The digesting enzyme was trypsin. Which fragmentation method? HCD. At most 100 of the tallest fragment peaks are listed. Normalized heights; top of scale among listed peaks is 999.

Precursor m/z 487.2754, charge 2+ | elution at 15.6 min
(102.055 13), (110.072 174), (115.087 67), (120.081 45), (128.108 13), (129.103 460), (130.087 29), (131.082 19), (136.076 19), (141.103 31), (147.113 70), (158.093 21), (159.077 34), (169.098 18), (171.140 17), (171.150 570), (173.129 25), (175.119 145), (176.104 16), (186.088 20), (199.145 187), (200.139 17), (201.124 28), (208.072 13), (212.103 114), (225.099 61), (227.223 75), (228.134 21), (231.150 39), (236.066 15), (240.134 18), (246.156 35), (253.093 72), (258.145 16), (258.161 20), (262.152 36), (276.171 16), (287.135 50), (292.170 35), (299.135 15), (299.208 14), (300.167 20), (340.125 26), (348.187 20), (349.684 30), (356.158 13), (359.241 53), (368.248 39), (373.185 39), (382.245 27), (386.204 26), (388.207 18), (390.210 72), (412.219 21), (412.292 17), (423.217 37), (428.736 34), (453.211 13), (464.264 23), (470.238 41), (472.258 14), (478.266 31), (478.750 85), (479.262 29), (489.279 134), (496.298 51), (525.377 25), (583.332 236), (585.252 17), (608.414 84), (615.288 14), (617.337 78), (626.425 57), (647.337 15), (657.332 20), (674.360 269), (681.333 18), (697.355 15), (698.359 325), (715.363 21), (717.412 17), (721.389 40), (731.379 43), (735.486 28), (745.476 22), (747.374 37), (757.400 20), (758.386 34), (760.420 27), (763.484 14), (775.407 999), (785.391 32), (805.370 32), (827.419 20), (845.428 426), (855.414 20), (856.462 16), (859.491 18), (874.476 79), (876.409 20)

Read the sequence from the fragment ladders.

The precursor at m/z 487.2754, charge 2+, has a neutral mass of 972.536 Da.

y series, C-terminal end first, starting from the mass of water plus a proton (19.018):
y1 175.119: +156.101 = R
y2 262.152: +87.033 = S
y3 390.210: +128.058 = Q
y4 489.279: +99.069 = V
y5 617.337: +128.058 = Q
y6 674.360: +57.023 = G
y7 775.407: +101.047 = T
y8 874.476: +99.069 = V
The whole peptide (MH+) lies 99.07 above the last y ion, matching V

The matching sequence is VVTGQVQSR, which has a calculated mass of 972.535 Da.

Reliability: 99%
Fragment annotation:
mz,ion
175.119,y1
262.152,y2
390.210,y3
489.279,y4
617.337,y5
674.360,y6
775.407,y7
388.207,y7²⁺
874.476,y8
199.145,b2
158.093,y1-NH3
373.185,y3-NH3
300.167,y5-H2O²⁺
657.332,y6-NH3
757.400,y7-H2O
758.386,y7-NH3
856.462,y8-H2O
428.736,y8-H2O²⁺
171.150,a2
478.266,precursor-H2O²⁺
131.082,TG-CO internal
159.077,TG internal
173.129,VT-CO internal
186.088,GQ internal
200.139,QV-CO internal
201.124,VT internal
228.134,QV internal
240.134,VTG-H2O internal
258.145,VTG internal
287.135,TGQ internal
386.204,VTGQ internal
Apparently also in the isolation window: KFDSHIAR, 2+, precursor 487.27. Ions: y2 246.156, b2 276.171, y3 359.241, y4 496.298, y5 583.332, b5 615.288, y6 698.359, y7 845.428